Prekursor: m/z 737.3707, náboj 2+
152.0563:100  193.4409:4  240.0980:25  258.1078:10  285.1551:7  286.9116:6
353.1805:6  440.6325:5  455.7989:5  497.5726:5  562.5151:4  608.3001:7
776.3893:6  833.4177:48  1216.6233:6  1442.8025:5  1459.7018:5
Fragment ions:
ion	m/z
y5	608.30
y7 +PA	776.39
y8 +G	833.42
y12	1216.62
b2 +EQ	258.11
b2-H2O	240.10
b3-H2O	353.18
internal LGN	285.16
Suggested sequence: EQLGNVGPAFQDAK
Confidence in the match: 90%
Other contenders: none found
PTMs: none
Calculated mass: 1472.7260 Da
Mass error: +0.6 ppm
Bonds covered: 4 of 13
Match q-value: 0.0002
Source protein: UNC-45 (unc-45, G5EG62)
Organism: Caenorhabditis elegans
Precursor neutral mass: 1472.727 Da

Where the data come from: Origin (species): Caenorhabditis elegans. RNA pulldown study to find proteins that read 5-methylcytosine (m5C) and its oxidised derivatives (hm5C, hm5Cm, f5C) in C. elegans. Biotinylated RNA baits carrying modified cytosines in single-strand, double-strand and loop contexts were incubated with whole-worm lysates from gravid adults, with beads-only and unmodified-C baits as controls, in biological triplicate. The sample: material: whole worm lysate, RNA bait pulldown; time: gravid adult; medium: NGM plates with E. coli HB101. Digested with trypsin. Acquisition was done on Q Exactive. Charge deconvolution was applied to those fragments whose charge was readable.